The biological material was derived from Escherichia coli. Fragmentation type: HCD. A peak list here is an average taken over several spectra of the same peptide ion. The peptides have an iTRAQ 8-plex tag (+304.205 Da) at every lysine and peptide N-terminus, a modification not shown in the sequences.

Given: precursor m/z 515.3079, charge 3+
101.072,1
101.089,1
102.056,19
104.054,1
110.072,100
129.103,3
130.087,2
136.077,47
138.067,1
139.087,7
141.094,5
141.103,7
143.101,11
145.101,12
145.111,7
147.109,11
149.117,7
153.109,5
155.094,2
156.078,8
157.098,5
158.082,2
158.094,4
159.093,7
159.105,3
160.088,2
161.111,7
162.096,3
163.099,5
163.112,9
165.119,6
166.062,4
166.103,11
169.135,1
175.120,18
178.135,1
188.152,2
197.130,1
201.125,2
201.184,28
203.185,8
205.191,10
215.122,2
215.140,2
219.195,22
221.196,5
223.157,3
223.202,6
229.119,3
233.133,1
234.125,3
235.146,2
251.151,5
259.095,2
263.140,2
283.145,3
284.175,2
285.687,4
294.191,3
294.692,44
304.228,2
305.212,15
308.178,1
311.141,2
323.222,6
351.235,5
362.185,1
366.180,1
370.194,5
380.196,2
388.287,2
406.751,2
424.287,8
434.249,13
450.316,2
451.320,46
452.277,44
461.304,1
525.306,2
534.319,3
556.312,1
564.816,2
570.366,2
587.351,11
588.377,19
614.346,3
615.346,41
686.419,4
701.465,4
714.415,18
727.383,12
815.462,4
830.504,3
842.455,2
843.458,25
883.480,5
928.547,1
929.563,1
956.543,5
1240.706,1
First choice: FYVELHK
Match confidence: firm, 99%
Mods: only the fixed ones; Matched intensity: 58%; From protein: Biosynthetic arginine decarboxylase (speA, P21170); Protein's organism: Escherichia coli; Stretches of unproven order: none
Matched peaks: 451.320 y1; 588.377 y2; 294.692 y2++; 701.465 y3; 351.235 y3++; 830.504 y4; 452.277 b1; 615.346 b2; 714.415 b3; 843.458 b4; 956.543 b5; 570.366 y2-H2O; 406.751 y4-H2O++; 424.287 a1; 587.351 a2; 686.419 a3; 815.462 a4; 928.547 a5; 201.125 internal VE-CO; 223.157 internal LH-CO; 229.119 internal VE; 235.146 internal YV-CO; 251.151 internal LH; 263.140 internal YV; 362.185 internal ELH-H2O; 380.196 internal ELH; 102.056 immonium E; 110.072 immonium H; 136.077 immonium Y; 305.212 whole tag; 929.563 a5 iso1